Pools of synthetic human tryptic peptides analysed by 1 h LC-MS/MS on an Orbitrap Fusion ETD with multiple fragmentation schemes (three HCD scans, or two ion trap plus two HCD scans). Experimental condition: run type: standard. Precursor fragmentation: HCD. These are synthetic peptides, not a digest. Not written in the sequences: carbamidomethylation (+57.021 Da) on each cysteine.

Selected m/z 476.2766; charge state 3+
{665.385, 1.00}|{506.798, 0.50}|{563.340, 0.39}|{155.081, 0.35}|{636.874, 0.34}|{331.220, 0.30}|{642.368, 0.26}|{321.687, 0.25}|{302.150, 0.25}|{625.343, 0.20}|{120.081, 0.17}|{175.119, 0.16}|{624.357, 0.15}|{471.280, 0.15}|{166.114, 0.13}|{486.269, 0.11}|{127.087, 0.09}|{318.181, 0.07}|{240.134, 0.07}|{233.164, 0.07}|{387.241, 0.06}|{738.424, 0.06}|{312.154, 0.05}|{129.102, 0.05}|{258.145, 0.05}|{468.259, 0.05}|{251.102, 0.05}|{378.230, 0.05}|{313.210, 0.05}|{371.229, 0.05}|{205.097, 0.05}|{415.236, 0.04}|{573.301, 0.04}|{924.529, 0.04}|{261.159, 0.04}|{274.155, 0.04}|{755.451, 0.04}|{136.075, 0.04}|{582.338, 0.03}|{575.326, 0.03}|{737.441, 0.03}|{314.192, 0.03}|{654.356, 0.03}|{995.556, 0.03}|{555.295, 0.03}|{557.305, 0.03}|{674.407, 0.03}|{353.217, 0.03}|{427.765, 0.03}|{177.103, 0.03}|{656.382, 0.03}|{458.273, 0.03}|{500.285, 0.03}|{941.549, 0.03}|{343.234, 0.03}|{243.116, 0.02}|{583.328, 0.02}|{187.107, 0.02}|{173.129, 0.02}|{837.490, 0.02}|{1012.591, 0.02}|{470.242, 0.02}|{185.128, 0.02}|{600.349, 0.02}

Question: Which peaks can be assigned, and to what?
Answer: y1 (175.119) | y2 (331.220) | y2++ (166.114) | y5 (642.368) | y5++ (321.687) | y6 (755.451) | y6++ (378.230) | y7++ (427.765) | y8 (941.549) | y8++ (471.280) | y9 (1012.591) | y9++ (506.798) | y10++ (563.340) | y11++ (636.874) | y12++ (665.385) | b2 (155.081) | b3 (302.150) | b4 (415.236) | b5 (486.269) | b6 (573.301) | y2-H2O (313.210) | y2-NH3 (314.192) | y5-H2O (624.357) | y5-NH3 (625.343) | y6-H2O (737.441) | y6-NH3 (738.424) | y7-NH3 (837.490) | y8-NH3 (924.529) | y9-NH3 (995.556) | y12-H2O++ (656.382) | b5-H2O (468.259) | b6-H2O (555.295) | b7-H2O (654.356) | a2 (127.087) | a3 (274.155) | a4 (387.241) | a5 (458.273) | GF-CO internal (177.103) | LA internal (185.128) | SV internal (187.107) | GF internal (205.097) | FL-CO internal (233.164) | ASV-H2O internal (240.134) | ASV internal (258.145) | FL internal (261.159) | PVD internal (312.154) | GFL internal (318.181) | LASV internal (371.229) | immonium F (120.081)

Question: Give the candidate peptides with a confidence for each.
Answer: PGFLASVIPVDRR 99%

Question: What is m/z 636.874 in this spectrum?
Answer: m/z 636.874 is y11++: the last 11 residues (FLASVIPVDRR), charge 2+.

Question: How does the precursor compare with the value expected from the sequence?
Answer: Expected m/z 476.2770; deviation -0.9 ppm.

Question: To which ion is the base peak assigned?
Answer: The identity of the m/z 665.385 peak is y12++: the last 12 residues (GFLASVIPVDRR), charge 2+.